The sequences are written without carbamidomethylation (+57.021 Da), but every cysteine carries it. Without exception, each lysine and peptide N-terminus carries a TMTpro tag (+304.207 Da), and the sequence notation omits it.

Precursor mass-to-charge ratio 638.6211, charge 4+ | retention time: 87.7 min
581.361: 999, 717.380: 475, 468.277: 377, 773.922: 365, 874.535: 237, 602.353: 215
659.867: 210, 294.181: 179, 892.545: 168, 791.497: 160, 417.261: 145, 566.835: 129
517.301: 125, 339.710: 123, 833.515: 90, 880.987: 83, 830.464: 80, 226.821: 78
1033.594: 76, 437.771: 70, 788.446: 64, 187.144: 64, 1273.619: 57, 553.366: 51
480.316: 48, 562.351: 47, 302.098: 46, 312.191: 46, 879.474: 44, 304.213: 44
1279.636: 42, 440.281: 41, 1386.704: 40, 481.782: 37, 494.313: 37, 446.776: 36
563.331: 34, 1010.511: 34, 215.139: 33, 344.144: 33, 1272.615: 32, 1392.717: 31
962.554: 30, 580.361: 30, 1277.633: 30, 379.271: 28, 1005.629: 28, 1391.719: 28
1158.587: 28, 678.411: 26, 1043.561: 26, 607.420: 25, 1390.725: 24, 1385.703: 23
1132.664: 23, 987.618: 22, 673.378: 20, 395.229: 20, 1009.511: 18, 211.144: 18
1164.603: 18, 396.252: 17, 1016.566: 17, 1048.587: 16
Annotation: 607.42 [y2 +KR], 304.21 [y2++], 833.52 [y4 +PE], 417.26 [y4++], 962.55 [y5 +E], 481.78 [y5++], 1033.59 [y6 +A], 517.30 [y6++], 1132.66 [y7 +V], 566.84 [y7++], 602.35 [y8++ +A], 659.87 [y9++ +D], 717.38 [y10++ +D], 773.92 [y11++ +L], 830.46 [y12++ +I], 880.99 [y13++ +T], 468.28 [b1 +Y], 581.36 [b2 +I], 678.41 [b3 +P], 791.50 [b4 +L], 892.55 [b5 +T], 1005.63 [b6 +I], 1016.57 [y6-NH3], 874.54 [b5-H2O], 987.62 [b6-H2O], 440.28 [a1], 553.37 [a2], 187.14 [int. LT-CO], 211.14 [int. IP], 215.14 [int. LT], 294.18 [int. PLT-H2O], 302.10 [int. DDA], 312.19 [int. PLT], 344.14 [int. LDD], 562.35 [int. EK], 788.45 [int. EPEK]
Putative peptide: YIPLTILDDAVAEPEKR
P(correct): 99%
Modifications: only the fixed ones
Chemical formula: C104[13C]14H193N23[15N]4O34
Monoisotopic mass: 2550.4554 Da
Bonds covered: 14 of 16
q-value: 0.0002
Neutral mass: 2550.455 Da
Residues whose order the peaks leave open: P14-E15, K16-R17

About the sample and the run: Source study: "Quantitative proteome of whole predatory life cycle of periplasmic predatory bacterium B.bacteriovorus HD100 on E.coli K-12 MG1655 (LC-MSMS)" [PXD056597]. Sample from Bdellovibrio bacteriovorus HD100. Sample details: strain: HD100 and K-12 MG1655; material: cell pellet; genotype: wild type; medium: Ca/HEPES buffer. Enzyme: trypsin. Spectra were acquired on Orbitrap Fusion Lumos.